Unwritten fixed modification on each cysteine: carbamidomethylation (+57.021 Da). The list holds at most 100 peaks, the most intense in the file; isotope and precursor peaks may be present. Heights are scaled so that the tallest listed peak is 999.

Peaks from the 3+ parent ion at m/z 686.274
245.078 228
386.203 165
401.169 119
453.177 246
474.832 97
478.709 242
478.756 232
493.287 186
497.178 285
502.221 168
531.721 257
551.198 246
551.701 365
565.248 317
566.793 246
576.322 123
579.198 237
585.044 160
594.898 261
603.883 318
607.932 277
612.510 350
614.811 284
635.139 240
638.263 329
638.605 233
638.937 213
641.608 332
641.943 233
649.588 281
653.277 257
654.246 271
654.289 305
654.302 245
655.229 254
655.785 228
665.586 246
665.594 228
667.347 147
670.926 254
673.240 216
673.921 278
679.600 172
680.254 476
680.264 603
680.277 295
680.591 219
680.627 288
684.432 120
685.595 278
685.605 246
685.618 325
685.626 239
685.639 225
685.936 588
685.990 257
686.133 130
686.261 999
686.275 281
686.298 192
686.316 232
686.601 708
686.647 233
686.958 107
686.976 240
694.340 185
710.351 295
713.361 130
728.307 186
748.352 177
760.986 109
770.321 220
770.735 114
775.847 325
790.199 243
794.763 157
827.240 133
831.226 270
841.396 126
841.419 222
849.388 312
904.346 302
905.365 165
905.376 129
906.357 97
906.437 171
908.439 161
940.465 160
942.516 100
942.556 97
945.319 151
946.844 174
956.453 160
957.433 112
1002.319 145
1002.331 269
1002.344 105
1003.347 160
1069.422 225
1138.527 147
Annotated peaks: 945.319 = y7 | 1002.331 = y8 +G | 551.198 = y9^2 +V | 673.240 = y11^2 +ED | 245.078 = b2 +ED | 841.396 = b7 | 478.709 = b8^2 +D | 904.346 = y8-H3PO4 | 502.221 = y9-H3PO4^2 | 694.340 = b6-H2O | 946.844 = b16-H2O^2 | 680.277 = parent-H2O^3 | 686.275 = parent^3
Leading candidate: EDKPEIEDVGS[Phospho]DEEEEK
Reliability: 0.30
Also possible: n/a
Neutral mass: 2055.800 Da

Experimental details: Sample species: Homo sapiens. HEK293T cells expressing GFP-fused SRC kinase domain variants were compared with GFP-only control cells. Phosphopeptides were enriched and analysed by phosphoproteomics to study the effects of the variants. Experimental condition: strain: HEK293T; material: cell lysate; extract: TiO2 phosphopeptide enrichment. Proteolysis: trypsin.